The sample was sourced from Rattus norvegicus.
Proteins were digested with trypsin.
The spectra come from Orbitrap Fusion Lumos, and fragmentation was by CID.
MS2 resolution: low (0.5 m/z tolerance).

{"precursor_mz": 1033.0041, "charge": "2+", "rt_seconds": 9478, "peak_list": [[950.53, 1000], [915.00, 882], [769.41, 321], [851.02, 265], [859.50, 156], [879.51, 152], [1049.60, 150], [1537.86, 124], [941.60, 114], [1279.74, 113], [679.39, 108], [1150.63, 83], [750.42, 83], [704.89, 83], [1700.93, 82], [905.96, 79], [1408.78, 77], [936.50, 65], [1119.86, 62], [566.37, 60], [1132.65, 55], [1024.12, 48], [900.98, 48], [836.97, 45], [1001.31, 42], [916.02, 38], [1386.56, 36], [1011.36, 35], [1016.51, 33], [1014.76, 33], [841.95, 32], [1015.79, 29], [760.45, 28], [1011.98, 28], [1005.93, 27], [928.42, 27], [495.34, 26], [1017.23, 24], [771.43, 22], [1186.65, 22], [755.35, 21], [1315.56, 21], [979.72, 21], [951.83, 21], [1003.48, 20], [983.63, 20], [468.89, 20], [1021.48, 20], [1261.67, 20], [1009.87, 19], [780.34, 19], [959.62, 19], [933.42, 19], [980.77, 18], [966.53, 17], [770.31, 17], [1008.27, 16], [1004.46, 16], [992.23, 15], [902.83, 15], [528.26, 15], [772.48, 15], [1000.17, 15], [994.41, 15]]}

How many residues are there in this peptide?
It has 16 residues.

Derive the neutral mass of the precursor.
2063.994 Da = 2 × (m/z − 1.00728).

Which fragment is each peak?
528.26  y4
1016.51  y8
1186.65  y10 +GL
1315.56  y11 +E
1386.56  y12 +A
495.34  b2 +[TMT6plex]-QH
566.37  b3 +A
679.39  b4 +L
750.42  b5 +A
879.51  b6 +E
936.50  b7 +G
1049.60  b8 +L
1150.63  b9 +T
1279.74  b10 +E
1408.78  b11 +E
704.89  b11²⁺
1537.86  b12 +E
769.41  b12²⁺
1700.93  b13 +Y
851.02  b13²⁺
915.00  b14²⁺ +Q
950.53  b15²⁺ +A
1132.65  b9-H2O
1261.67  b10-H2O
941.60  b15-H2O²⁺
1024.12  precursor-H2O²⁺

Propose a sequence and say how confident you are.
[TMT6plex]-QHALAEGLTEEEYQAF
Match probability: 0.99
Could also be: nothing close

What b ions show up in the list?
b2, b3, b4, b5, b6, b7, b8, b9, b10, b11, b12, b13, b14 and b15.

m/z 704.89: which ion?
That peak, m/z 704.89, is b11²⁺: the first 11 residues (QHALAEGLTEE), charge 2+.

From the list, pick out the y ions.
y4, y8, y10, y11 and y12.